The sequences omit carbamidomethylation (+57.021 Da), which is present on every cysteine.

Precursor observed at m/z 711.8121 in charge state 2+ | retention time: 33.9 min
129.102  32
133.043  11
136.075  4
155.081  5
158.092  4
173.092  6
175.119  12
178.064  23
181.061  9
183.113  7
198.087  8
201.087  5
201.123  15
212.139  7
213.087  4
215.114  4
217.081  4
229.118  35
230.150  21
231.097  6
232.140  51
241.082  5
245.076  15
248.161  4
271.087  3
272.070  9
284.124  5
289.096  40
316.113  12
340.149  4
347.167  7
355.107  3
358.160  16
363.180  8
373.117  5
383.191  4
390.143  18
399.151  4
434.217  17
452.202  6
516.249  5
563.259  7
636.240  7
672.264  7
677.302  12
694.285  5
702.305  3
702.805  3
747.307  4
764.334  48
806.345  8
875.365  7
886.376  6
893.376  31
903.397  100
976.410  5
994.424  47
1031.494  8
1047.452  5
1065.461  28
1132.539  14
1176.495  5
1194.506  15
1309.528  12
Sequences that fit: {"LDEATESNEAMGR": "99%"}
Mods: none; Theoretical neutral mass: 1421.6093 Da; Error: +0.3 ppm; Intensity explained: 53%; Cleavages seen: 12 of 12; Neutral mass: 1421.610 Da; Order not shown by the fragments: none
Matched peaks: 232.140 y2 | 764.334 y7 | 994.424 y9 | 229.118 b2 | 893.376 y8 | 1065.461 y10 | 434.217 y4 | 358.160 b3 | 245.076 int. DE | 201.123 a2 | 1194.506 y11 | 677.302 y6 | 316.113 int. DEA | 175.119 y1 | 1309.528 y12 | 363.180 y3 | 563.259 y5 | 875.365 y8-H2O | 173.092 int. AT | 231.097 int. TE | 1176.495 y11-H2O | 155.081 int. AT-H2O | 201.087 int. EA | 976.410 y9-H2O | 1047.452 y10-H2O | 340.149 b3-H2O | 158.092 y1-NH3 | 215.114 y2-NH3 | 217.081 int. ES | 213.087 int. TE-H2O | 747.307 y7-NH3 | 702.805 precursor-H2O^2+

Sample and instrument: Sample organism: Homo sapiens. Conditions of this sample: clinical group: histologically normal; time: adult; material: gallbladder; extract: basic reversed-phase peptide fractionation; method: basic reversed-phase fractionation, LTQ Orbitrap Elite; fraction: 09. For these spectra the fragmentation method was HCD.